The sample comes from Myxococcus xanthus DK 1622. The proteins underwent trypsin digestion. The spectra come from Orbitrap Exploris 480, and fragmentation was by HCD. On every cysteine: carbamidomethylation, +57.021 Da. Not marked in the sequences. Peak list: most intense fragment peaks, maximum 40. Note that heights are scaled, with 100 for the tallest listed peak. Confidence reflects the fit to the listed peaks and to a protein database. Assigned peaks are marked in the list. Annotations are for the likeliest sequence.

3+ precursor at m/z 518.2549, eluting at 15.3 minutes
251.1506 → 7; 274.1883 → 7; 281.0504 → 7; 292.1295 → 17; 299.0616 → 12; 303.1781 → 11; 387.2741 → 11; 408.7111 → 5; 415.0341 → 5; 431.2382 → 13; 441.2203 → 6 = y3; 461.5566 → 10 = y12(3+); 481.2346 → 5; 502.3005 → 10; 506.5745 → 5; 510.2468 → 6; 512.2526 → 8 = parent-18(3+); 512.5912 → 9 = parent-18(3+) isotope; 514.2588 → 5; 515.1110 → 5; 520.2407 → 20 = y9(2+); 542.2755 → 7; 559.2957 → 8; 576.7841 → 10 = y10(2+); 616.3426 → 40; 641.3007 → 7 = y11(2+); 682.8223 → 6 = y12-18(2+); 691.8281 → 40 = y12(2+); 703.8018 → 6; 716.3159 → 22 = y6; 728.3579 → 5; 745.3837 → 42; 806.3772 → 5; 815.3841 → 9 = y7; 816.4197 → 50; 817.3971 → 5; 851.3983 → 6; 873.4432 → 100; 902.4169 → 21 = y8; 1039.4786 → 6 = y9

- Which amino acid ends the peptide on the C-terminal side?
  It is arginine (R).

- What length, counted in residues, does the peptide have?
  The peptide has 14 residues.

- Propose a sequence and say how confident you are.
  GLTELHSVGSMHER, probability 99%
Likely also present: YGAENDLVR/2 at m/z 518.76, with y2 = 274.19 | b3 = 292.13 | y3 = 387.27 | y4 = 502.30 | y5 = 616.34 | y6 = 745.38 | y7 = 816.42 | y8 = 873.44